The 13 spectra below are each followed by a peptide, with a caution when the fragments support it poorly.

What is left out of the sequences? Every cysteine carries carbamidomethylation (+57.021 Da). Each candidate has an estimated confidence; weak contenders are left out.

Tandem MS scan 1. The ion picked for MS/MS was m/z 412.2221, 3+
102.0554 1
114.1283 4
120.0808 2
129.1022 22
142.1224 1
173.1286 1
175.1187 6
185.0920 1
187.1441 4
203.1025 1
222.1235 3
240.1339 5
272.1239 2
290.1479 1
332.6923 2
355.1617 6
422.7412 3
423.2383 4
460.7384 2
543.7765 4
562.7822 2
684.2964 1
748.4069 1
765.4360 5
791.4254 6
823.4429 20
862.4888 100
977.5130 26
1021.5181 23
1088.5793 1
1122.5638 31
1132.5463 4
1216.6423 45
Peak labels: 175.1187 (y1 +R) | 765.4360 (y6) | 862.4888 (y7 +P) | 977.5130 (y8 +D) | 748.4069 (y6-NH3) | 422.7412 (y7-H2O++) | 423.2383 (y7-NH3++) | 1088.5793 (y9-NH3) | 240.1339 (b2-H2O) | 355.1617 (b3-H2O) | 102.0554 (a1) | 185.0920 (internal PS) | 120.0808 (immonium F)
Peptide call: EKDPSLSFRR
Conf.: 0.90
Runners-up: nothing close
Matched intensity: 47%
Bonds covered: 4 of 9

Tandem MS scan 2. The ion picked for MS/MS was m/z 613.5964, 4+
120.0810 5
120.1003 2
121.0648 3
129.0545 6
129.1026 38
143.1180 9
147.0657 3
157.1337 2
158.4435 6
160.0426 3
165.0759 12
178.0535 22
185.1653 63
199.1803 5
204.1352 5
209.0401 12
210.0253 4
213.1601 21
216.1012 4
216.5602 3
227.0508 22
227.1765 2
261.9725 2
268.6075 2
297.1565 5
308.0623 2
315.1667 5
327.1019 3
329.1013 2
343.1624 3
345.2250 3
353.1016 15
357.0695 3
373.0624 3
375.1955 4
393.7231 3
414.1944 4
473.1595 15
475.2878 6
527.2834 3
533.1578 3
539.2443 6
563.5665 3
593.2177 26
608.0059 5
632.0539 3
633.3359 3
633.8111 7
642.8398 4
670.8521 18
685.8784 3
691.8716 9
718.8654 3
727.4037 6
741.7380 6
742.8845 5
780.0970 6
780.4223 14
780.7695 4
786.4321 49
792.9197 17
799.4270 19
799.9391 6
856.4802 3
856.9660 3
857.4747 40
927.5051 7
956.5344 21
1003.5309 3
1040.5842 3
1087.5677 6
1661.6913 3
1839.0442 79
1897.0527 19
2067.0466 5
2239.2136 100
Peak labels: 204.1352 (y2 +GK) | 475.2878 (y5 +GTI) | 786.4321 (y8 +PVD) | 393.7231 (y8++) | 857.4747 (y9 +A) | 956.5344 (y10 +V) | 1087.5677 (y11 +M) | 792.9197 (y16++) | 856.9660 (y17++ +K) | 1897.0527 (y19 +AI) | 2239.2136 (y23) | 780.0970 (y24+++ +V) | 213.1601 (b2 +IV) | 129.1026 (y1-H2O) | 185.1653 (a2) | 343.1624 (internal GDGI)
Peptide call: IVGDGIAIKPTGNKMVAPVDGTIGK
Conf.: 0.90
Runners-up: nothing close
Matched intensity: 47%
Bonds covered: 11 of 24

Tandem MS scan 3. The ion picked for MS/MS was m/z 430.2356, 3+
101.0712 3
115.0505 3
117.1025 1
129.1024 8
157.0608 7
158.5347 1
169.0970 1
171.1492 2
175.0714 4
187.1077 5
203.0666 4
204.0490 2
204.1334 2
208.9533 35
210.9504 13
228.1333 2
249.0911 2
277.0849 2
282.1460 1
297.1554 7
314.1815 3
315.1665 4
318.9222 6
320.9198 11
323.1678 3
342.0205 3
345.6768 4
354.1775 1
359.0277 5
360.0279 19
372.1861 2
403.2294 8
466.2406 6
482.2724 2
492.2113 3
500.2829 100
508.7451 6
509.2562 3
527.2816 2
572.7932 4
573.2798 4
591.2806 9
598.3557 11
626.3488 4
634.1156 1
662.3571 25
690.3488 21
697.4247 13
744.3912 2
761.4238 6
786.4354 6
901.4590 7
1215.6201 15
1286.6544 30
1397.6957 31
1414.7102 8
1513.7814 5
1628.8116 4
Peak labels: 204.1334 (y2 +GK) | 403.2294 (y4 +AQ) | 500.2829 (y5 +P) | 277.0849 (b2 +M(ox)E) | 492.2113 (b4 +SK) | 591.2806 (b5 +V) | 690.3488 (b6 +V) | 345.6768 (b6++) | 129.1024 (y1-H2O) | 187.1077 (y2-NH3) | 314.1815 (y3-H2O) | 315.1665 (y3-NH3) | 527.2816 (b5-CH4SO) | 626.3488 (b6-CH4SO) | 249.0911 (a2) | 662.3571 (a6) | 297.1554 (internal PAQ) | 354.1775 (internal PAQG) | 101.0712 (immonium Q)
Peptide call: M(ox)ESKVVVPAQGK
Conf.: 0.99
Runners-up: nothing close
Matched intensity: 42%
Bonds covered: 7 of 11

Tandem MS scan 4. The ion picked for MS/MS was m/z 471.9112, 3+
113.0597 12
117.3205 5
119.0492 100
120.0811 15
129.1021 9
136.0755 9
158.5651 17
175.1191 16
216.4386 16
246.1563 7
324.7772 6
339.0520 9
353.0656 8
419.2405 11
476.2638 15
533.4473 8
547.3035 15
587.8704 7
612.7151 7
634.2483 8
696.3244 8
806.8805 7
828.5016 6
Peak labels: 175.1191 (y1 +R) | 419.2405 (y3 +ML) | 476.2638 (y4 +G) | 547.3035 (y5 +A) | 120.0811 (immonium F) | 136.0755 (immonium Y)
Peptide call: FVTAYLGDAGMLR
Conf.: 0.90
Runners-up: nothing close
Matched intensity: 25%
Bonds covered: 4 of 12

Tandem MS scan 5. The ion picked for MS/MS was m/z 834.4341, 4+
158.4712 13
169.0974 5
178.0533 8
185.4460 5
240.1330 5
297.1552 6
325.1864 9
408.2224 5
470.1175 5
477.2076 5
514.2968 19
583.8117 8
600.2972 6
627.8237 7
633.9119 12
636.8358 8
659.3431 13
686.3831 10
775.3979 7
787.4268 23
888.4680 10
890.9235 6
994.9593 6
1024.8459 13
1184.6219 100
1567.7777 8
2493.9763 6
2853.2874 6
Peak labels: 514.2968 (y6) | 686.3831 (y8 +AT) | 787.4268 (y9 +T) | 888.4680 (y10 +T) | 1184.6219 (y13 +PAQ) | 169.0974 (b2 +AP) | 240.1330 (b3 +A) | 600.2972 (b7) | 1567.7777 (b17) | 583.8117 (y13-H2O++) | 627.8237 (y14-NH3++) | 775.3979 (b17-H2O++) | 297.1552 (internal PAQ) | 325.1864 (internal PVQ)
Peptide call: APAATSTPAPKETATTAPVQTASPAQTTATPAAGAK
Conf.: 0.90
Runners-up: nothing close
Matched intensity: 67%
Bonds covered: 9 of 35

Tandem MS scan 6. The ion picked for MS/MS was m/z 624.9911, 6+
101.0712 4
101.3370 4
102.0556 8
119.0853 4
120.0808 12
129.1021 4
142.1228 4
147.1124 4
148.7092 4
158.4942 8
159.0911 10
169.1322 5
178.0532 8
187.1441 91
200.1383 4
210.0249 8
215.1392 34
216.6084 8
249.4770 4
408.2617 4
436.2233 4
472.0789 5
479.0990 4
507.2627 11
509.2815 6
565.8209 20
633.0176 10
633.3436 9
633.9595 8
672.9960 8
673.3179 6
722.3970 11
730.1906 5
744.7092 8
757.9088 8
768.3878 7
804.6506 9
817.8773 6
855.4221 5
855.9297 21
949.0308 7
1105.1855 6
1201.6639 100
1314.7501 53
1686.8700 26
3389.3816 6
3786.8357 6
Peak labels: 147.1124 (y1 +K) | 509.2815 (y8++) | 565.8209 (y9++ +L) | 1201.6639 (y10 +A) | 1314.7501 (y11 +I) | 722.3970 (y12++ +E) | 757.9088 (y13++ +A) | 1686.8700 (y15 +GD) | 949.0308 (y17++ +PL) | 633.0176 (y17+++) | 215.1392 (b2 +TI) | 129.1021 (y1-H2O) | 187.1441 (a2) | 200.1383 (internal KA) | 101.0712 (immonium Q) | 102.0556 (immonium E) | 120.0808 (immonium F) | 159.0911 (immonium W)
Peptide call: TIIGFGSPNKAGTHDSHGAPLGDAEIALTREQLGWK
Conf.: 0.90
Runners-up: nothing close
Matched intensity: 68%
Bonds covered: 10 of 35

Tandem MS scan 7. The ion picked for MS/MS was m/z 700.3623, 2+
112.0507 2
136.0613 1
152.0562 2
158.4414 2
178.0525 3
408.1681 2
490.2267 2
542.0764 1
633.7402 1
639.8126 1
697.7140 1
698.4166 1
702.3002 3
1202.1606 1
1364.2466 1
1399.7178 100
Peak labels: 490.2267 (y4) | 702.3002 (y6 +PD) | 698.4166 (b6) | 1399.7178 (precursor)
Peptide call: IVLTRDPDGEER
Conf.: 0.60
Runners-up: nothing close

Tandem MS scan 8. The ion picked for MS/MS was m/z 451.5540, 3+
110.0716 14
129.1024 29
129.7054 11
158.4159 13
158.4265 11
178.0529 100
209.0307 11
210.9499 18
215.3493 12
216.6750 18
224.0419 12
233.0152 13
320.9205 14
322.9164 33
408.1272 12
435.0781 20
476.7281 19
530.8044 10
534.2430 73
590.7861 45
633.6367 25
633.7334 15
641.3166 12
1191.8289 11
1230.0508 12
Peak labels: 476.7281 (y8++) | 534.2430 (y9++ +D) | 590.7861 (y10++ +I) | 641.3166 (y11++ +T)
Peptide call: ATIDSMNKDTTR
Conf.: 0.90
Runners-up: nothing close
Matched intensity: 27%
Bonds covered: 4 of 11

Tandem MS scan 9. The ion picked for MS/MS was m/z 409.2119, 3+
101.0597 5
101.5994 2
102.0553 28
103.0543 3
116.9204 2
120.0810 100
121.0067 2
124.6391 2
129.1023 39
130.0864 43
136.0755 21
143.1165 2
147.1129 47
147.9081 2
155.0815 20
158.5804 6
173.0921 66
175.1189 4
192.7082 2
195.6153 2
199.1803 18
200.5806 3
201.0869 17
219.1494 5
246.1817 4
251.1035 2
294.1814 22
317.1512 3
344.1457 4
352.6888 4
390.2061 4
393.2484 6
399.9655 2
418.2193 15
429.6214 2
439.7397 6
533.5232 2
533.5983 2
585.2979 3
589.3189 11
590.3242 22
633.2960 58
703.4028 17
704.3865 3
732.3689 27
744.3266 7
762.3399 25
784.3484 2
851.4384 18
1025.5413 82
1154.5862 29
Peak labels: 147.1129 (y1 +K) | 294.1814 (y2 +F) | 393.2484 (y3 +V) | 390.2061 (y6++ +RDD) | 439.7397 (y7++ +V) | 1025.5413 (y8 +F) | 1154.5862 (y9 +E) | 201.0869 (b2 +AE) | 129.1023 (y1-H2O) | 130.0864 (y1-NH3) | 173.0921 (a2) | 102.0553 (immonium E) | 120.0810 (immonium F)
Peptide call: AEFVRDDVFK
Conf.: 0.99
Runners-up: nothing close
Matched intensity: 59%
Bonds covered: 7 of 9

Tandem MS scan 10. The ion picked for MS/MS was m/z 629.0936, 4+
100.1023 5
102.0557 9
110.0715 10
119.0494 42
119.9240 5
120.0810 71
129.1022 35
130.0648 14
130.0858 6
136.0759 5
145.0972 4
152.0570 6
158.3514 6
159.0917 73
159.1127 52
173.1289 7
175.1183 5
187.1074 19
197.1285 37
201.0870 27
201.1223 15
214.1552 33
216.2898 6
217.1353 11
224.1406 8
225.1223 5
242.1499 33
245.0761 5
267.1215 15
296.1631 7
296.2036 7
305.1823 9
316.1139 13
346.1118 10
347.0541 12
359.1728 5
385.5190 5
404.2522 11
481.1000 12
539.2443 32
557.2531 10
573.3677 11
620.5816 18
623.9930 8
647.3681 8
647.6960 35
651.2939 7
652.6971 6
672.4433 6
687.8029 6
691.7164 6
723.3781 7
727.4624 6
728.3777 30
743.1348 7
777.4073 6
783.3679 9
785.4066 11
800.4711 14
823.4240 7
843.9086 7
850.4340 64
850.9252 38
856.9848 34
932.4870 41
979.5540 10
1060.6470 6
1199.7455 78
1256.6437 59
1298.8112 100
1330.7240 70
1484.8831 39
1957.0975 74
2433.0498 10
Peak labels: 305.1823 (y3 +TGK) | 404.2522 (y4 +V) | 1199.7455 (y12) | 1298.8112 (y13 +V) | 1484.8831 (y14 +W) | 856.9848 (y16++ +NN) | 1957.0975 (y18 +PF) | 242.1499 (b2 +QL) | 557.2531 (b5 +AED) | 129.1022 (y1-H2O) | 130.0858 (y1-NH3) | 187.1074 (y2-NH3) | 224.1406 (b2-H2O) | 225.1223 (b2-NH3) | 296.1631 (b3-NH3) | 539.2443 (b5-H2O) | 783.3679 (b7-H2O) | 214.1552 (a2) | 173.1289 (internal VT-CO) | 201.0870 (internal AE) | 201.1223 (internal VT) | 245.0761 (internal ED) | 316.1139 (internal AED) | 359.1728 (internal PFN) | 102.0557 (immonium E) | 120.0810 (immonium F) | 159.0917 (immonium W)
Peptide call: QLAEDPFNNWVALNKKGAIVTGK
Conf.: 0.90
Runners-up: nothing close
Matched intensity: 50%
Bonds covered: 8 of 22

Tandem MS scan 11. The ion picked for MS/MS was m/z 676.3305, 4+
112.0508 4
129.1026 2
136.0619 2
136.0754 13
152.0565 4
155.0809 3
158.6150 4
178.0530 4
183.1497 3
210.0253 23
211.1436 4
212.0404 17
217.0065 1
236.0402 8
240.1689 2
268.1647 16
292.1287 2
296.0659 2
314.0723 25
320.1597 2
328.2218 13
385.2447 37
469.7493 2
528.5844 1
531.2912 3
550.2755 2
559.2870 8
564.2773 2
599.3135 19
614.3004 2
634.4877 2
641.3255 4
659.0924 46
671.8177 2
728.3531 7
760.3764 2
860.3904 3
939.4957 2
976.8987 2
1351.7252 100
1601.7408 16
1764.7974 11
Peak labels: 599.3135 (y6) | 728.3531 (y7 +E) | 469.7493 (y9++ +PL) | 1601.7408 (b15) | 1764.7974 (b16 +Y) | 129.1026 (y1-H2O) | 671.8177 (precursor-H2O++++) | 136.0754 (immonium Y)
Peptide call: QSGGRGQYGHVVIDM(ox)YPLEPGSNPK
Conf.: 0.60
Runners-up: nothing close

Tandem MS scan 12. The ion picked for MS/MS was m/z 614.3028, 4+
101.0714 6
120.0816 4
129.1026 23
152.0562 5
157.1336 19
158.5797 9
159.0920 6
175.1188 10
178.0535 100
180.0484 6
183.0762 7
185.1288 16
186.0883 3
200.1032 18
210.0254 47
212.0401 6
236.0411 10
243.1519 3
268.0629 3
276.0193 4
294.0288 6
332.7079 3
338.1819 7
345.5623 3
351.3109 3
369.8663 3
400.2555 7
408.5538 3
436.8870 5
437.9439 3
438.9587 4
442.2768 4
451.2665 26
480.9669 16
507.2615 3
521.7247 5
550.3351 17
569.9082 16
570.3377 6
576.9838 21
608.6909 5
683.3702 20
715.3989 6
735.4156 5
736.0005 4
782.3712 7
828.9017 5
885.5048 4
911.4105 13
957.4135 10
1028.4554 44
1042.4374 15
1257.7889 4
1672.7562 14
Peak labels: 175.1188 (y1 +R) | 338.1819 (y2 +Y) | 451.2665 (y3 +L) | 550.3351 (y4 +V) | 735.4156 (y6 +GQ) | 1672.7562 (y13) | 400.2555 (b4) | 683.3702 (b7 +PEG) | 101.0714 (immonium Q) | 159.0920 (immonium W)
Peptide call: KASIPEGVWTKCDSCGQVLYR
Conf.: 0.90
Runners-up: nothing close
Matched intensity: 19%
Bonds covered: 8 of 20

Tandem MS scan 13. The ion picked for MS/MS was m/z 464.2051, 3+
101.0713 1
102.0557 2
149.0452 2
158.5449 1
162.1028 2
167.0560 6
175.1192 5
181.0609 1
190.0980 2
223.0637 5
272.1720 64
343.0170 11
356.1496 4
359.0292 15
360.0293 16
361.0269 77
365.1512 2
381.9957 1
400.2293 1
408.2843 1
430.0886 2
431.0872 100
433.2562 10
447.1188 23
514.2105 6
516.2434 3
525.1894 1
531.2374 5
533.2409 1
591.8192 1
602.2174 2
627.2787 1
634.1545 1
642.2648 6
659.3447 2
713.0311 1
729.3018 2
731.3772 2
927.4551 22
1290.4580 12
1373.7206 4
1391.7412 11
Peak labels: 175.1192 (y1 +R) | 272.1720 (y2 +P) | 516.2434 (y4 +ED) | 627.2787 (y5-NH3) | 514.2105 (b4-H2O) | 642.2648 (b5-H2O) | 729.3018 (b6-H2O) | 365.1512 (b6-H2O++) | 102.0557 (a1) | 531.2374 (internal MRDQ) | 101.0713 (immonium Q)
Peptide call: EMRDQSQEDPR
Conf.: 0.90
Runners-up: nothing close
Matched intensity: 22%
Bonds covered: 3 of 10

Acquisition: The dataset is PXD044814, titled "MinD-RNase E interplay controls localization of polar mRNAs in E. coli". The sample originates from Escherichia coli. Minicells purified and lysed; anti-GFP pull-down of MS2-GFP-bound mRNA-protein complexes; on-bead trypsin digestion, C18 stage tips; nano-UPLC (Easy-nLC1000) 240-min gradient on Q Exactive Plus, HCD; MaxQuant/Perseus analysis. Cleavage enzyme: trypsin. Spectra from Q Exactive Plus. Charge deconvolution was applied to those fragments whose charge was readable.